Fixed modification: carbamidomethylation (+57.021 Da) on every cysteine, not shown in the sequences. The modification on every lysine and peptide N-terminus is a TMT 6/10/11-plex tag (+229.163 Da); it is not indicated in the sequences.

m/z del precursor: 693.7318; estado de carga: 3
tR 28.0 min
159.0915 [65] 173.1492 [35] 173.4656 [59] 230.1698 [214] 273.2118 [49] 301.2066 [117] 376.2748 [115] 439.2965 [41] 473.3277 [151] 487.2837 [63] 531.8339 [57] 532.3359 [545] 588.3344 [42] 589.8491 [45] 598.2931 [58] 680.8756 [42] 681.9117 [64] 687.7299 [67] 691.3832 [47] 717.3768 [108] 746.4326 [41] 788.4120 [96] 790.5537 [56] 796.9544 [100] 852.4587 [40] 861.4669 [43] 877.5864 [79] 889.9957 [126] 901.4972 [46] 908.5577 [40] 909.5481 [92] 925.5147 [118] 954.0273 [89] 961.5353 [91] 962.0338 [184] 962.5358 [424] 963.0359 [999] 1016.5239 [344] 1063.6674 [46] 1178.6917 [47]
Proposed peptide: AWTEALDWSGKK (prob. 99%)
Modifications: only the fixed ones
Formula: C88[13C]12H154N19[15N]3O25
Calculated mass: 2078.1769 Da
Precursor mass error: -1.6 ppm
Share of listed intensity explained: 50%
Backbone bonds with an ion: 10 of 11
Taxon: Chaetomium thermophilum
Measured neutral mass: 2078.174 Da
Fragment annotation:
159.09  imm W
230.17  tag ion
273.21  a1
301.21  b1
376.27  y1
439.30  y4(2+)
487.28  b2
532.34  y5(2+)
588.33  b3
589.85  y6(2+)
681.91  y8(2+)
687.73  precursor-H2O(3+)
717.38  b4
746.43  y9(2+)
788.41  b5
790.55  y3
796.95  y10(2+)
852.46  b11(2+)
877.59  y4
890.00  y11(2+)
901.50  b6
1016.52  b7
1063.67  y5
1178.69  y6

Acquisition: The analysed material came from Thermochaetoides thermophila. Conditions of this sample: strain: CGMCC 3.17990; material: mycelium; medium: CCM medium; time: 3 days growth; temperature: 30, 50 and 55 °C mixed in one TMT set; fraction: 15. The digest was prepared with trypsin. The fragmentation method was HCD, and the measurements were made on Q Exactive Plus.